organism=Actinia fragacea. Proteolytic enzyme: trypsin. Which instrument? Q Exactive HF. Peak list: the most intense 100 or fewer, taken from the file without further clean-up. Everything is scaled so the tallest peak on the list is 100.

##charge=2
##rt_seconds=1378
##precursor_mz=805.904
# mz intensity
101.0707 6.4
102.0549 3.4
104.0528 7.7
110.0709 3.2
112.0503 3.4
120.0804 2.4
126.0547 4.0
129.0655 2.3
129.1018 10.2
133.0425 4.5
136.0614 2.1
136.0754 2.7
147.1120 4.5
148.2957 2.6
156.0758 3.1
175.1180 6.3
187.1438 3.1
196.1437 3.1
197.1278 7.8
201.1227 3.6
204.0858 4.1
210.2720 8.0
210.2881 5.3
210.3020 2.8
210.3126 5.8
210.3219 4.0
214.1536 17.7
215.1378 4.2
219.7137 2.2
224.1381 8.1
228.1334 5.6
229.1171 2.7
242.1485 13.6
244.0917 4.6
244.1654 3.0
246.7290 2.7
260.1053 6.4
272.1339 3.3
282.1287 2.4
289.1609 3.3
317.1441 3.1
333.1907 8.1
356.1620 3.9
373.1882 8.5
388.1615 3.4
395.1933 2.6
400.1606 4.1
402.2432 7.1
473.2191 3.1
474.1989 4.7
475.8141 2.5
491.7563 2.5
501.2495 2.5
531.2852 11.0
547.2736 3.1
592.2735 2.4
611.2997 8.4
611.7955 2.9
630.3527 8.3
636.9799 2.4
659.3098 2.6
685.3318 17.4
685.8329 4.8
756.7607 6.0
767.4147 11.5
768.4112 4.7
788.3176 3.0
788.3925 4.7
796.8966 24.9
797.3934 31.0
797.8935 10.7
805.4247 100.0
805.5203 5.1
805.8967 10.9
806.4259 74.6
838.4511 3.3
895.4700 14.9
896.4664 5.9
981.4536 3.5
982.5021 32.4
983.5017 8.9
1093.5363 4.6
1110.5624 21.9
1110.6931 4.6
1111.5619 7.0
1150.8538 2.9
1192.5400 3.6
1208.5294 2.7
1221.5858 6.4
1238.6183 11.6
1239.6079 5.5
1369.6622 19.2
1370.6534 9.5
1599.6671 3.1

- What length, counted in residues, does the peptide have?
  14 amino acid residues.

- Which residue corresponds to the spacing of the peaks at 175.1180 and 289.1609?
  With a residue mass of 114.0429, asparagine (N) matches the gap of 114.0429.

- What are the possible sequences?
  QIMQQSGAHVELNR - 99%

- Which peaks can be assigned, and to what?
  [(101.0707, "a1"), (102.0549, "E immonium"), (104.0528, "M immonium"), (110.0709, "H immonium"), (129.0655, "int GA"), (175.1180, "y1"), (201.1227, "int VE-CO"), (214.1536, "a2"), (224.1381, "b2-H2O"), (228.1334, "int LN"), (229.1171, "int VE"), (242.1485, "b2"), (260.1053, "int MQ"), (272.1339, "y2-NH3"), (289.1609, "y2"), (356.1620, "b3-NH3"), (373.1882, "b3"), (388.1615, "int MQQ"), (402.2432, "y3"), (491.7563, "y9²⁺"), (501.2495, "b4"), (531.2852, "y4"), (547.2736, "y10-NH3²⁺"), (611.2997, "b5-H2O"), (630.3527, "y5"), (685.3318, "y12²⁺"), (685.8329, "y12²⁺+i"), (767.4147, "y6"), (768.4112, "y6+i"), (796.8966, "p-H2O²⁺"), (797.3934, "p-NH3²⁺"), (797.8935, "p-NH3²⁺+i"), (838.4511, "y7"), (895.4700, "y8"), (896.4664, "y8+i"), (981.4536, "b9"), (982.5021, "y9"), (983.5017, "y9+i"), (1093.5363, "y10-NH3"), (1110.5624, "y10"), (1111.5619, "y10+i"), (1192.5400, "b11-NH3"), (1221.5858, "y11-NH3"), (1238.6183, "y11"), (1369.6622, "y12")]

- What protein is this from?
  Far upstream element-binding protein 3-like isoform X1 (LOC116290080, A0A6P8H924, Actinia tenebrosa), residues 417 to 430.

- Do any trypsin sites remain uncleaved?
  No missed sites.

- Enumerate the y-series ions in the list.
  y1, y2, y3, y4, y5, y6, y7, y8, y9, y10, y11 and y12.